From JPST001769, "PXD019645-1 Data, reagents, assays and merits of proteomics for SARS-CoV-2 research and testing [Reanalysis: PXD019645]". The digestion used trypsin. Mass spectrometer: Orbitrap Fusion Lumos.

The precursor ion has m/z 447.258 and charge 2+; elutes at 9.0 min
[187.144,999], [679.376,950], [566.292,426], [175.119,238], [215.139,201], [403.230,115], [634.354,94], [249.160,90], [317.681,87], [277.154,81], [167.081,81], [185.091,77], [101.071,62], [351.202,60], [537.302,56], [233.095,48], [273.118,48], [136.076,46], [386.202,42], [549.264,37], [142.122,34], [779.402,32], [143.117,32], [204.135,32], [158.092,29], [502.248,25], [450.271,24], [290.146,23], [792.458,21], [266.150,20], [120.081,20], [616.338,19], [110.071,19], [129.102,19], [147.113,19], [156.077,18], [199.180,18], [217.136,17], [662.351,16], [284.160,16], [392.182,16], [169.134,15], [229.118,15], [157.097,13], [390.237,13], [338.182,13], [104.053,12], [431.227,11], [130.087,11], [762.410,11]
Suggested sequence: TIIYLDR
Reliability: 99%
Modified residues: none
Elemental formula: C41H68N10O12
Intensity explained: 77%
Bond coverage: 6 of 6
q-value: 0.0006
Order not fixed by the main ion series: none
Identified fragments: 136.076 = imm Y, 158.092 = y1-NH3, 175.119 = y1, 187.144 = a2, 215.139 = b2, 229.118 = int LD, 249.160 = int IY-CO, 273.118 = y2-NH3, 277.154 = int IY, 290.146 = y2, 386.202 = y3-NH3, 390.237 = int IIY, 392.182 = int YLD, 403.230 = y3, 549.264 = y4-NH3, 566.292 = y4, 662.351 = y5-NH3, 679.376 = y5, 792.458 = y6